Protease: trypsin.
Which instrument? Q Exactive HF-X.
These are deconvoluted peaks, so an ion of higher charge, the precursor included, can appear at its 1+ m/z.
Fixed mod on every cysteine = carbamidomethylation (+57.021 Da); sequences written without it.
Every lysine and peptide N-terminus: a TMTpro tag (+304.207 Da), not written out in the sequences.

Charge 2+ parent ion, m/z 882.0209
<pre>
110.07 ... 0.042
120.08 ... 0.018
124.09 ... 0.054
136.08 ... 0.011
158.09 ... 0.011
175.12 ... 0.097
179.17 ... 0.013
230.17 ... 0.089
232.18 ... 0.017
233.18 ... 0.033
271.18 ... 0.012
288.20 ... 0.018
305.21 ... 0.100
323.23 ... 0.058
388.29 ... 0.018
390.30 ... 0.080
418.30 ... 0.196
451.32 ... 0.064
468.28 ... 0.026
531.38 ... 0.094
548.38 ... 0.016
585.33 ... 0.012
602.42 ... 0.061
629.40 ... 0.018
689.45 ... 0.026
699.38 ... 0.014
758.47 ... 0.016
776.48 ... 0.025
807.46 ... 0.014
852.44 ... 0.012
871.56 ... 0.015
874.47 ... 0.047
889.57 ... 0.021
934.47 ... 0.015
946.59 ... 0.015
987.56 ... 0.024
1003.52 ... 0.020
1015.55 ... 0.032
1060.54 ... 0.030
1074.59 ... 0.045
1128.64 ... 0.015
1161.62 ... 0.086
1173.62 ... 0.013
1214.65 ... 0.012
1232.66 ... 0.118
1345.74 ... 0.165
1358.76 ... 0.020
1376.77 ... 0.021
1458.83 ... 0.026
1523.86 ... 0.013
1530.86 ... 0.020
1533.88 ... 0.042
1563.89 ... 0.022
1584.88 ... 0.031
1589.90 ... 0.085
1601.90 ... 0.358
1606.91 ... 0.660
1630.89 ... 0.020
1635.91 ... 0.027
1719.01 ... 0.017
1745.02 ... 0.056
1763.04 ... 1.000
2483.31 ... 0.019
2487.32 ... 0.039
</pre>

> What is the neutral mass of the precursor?
1762.027 Da, i.e. (m/z − 1.00728) × 2.

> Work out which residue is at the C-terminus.
R, that is, arginine.

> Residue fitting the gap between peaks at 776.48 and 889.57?
Gap: 113.09 | Match: leucine or isoleucine (L/I) | Residue mass: 113.08

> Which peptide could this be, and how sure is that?
1) LLASSLGTNNTVLR, probability 99%

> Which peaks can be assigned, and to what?
158.09: y1-NH3; 175.12: y1; 271.18: y2-NH3; 288.20: y2; 305.21: intact tag; 390.30: a1; 418.30: b1; 531.38: b2; 585.33: y5-NH3; 602.42: b3; 689.45: b4; 699.38: y6-NH3; 758.47: b5-H2O; 776.48: b5; 871.56: b6-H2O; 874.47: y8; 889.57: b6; 946.59: b7; 987.56: y9; 1074.59: y10; 1161.62: y11; 1214.65: y12-H2O; 1232.66: y12; 1345.74: y13; 1358.76: b11-H2O; 1376.77: b11; 1763.04: parent

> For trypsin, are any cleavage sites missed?
None.

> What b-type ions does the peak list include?
b1, b2, b3, b4, b5, b6, b7 and b11.

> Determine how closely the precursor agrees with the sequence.
Error in ppm: -0.1 (calculated m/z 882.0209).